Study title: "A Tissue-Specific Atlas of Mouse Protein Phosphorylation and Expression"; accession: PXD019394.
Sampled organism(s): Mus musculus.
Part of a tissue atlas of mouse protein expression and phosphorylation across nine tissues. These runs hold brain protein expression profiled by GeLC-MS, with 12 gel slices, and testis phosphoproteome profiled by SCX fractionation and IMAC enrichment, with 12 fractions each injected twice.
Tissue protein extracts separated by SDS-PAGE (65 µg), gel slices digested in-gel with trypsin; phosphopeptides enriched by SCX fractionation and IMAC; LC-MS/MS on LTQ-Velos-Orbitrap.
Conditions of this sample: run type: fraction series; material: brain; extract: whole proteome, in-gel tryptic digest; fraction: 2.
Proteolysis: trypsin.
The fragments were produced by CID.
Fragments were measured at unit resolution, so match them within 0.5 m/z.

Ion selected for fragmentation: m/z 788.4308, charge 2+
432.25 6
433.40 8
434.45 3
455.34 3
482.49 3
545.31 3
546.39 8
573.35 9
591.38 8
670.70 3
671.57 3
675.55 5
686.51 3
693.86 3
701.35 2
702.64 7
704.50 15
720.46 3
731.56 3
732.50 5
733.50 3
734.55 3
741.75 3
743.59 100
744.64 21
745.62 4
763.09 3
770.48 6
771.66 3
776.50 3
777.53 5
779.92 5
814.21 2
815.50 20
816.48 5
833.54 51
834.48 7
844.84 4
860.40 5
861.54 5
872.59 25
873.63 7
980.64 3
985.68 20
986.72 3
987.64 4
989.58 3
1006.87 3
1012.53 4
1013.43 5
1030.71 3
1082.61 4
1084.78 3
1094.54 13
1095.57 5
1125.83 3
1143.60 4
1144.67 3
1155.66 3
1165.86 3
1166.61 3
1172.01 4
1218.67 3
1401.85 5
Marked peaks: 573.35 (b6-H2O) | 591.38 (b6) | 686.51 (b7-H2O) | 704.50 (b7) | 743.59 (y6) | 744.64 (y6 M+1) | 815.50 (b8-H2O) | 816.48 (b8-H2O M+1) | 833.54 (b8) | 834.48 (b8 M+1) | 872.59 (y7) | 873.63 (y7 M+1) | 985.68 (y8) | 986.72 (y8 M+1) | 1084.78 (y9) | 1155.66 (b11) | 1401.85 (b13)
Likeliest peptide: GAYLSVLEPPQFVR
Confidence: 0.99
PTMs: none; Calculated monoisotopic mass: 1574.8457 Da; Precursor error: +0.9 ppm; Explained intensity: 62%; From protein: Protein sidekick-2 (Sdk2, Q6V4S5); Organism: Mus musculus; Measured neutral mass: 1574.847 Da